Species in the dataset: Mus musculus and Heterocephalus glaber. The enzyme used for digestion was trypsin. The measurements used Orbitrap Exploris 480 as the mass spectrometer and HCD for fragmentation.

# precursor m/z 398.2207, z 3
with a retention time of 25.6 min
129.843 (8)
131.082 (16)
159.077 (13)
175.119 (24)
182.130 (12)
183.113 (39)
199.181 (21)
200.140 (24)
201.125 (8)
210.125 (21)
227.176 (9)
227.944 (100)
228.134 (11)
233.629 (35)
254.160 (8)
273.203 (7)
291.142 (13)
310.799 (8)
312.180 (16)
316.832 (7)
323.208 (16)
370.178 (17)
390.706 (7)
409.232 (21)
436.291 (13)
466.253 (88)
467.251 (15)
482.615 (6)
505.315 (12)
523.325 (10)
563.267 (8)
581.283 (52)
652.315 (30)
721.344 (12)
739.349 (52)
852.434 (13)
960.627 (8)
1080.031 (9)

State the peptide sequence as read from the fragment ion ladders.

Precursor m/z = 398.2207, charge = 3+, neutral mass = 1191.640 Da.

The y series goes from the C-terminus, and its starting value is water plus a proton (19.018):
y1 175.119: +156.101 = R
y2 312.180: +137.061 = H
y3 409.232: +97.052 = P
y4 466.253: +57.021 = G
y5 581.283: +115.030 = D
y6 652.315: +71.032 = A
y7 739.349: +87.034 = S
y8 852.434: +113.085 = L/I
Intact peptide (MH+) less the final y ion: 340.21 = residues not identified by this step

These steps get as far as {340.21}LSADGPHR, leaving the gaps open. L is written for L/I.

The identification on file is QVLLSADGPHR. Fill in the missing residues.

QVL weighs 340.211, for the gap of 340.21.
Peptide mass: 1191.636 Da (calculated).

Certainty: confident, 99%
Fragment annotation:
mz,ion
466.253,y4
739.349,y7
581.283,y5
183.113,LS-H2O internal
233.629,y4++
652.315,y6
175.119,y1
200.140,a2
210.125,b2-H2O
199.181,LL-CO internal
409.232,y3
370.178,y7++
323.208,b3-H2O
131.082,SA-CO internal
312.180,y2
852.434,y8
159.077,SA internal
291.142,y5++
436.291,b4-H2O
721.344,y7-H2O
228.134,b2
523.325,b5-H2O
227.176,LL internal
201.125,LS internal
563.267,y5-H2O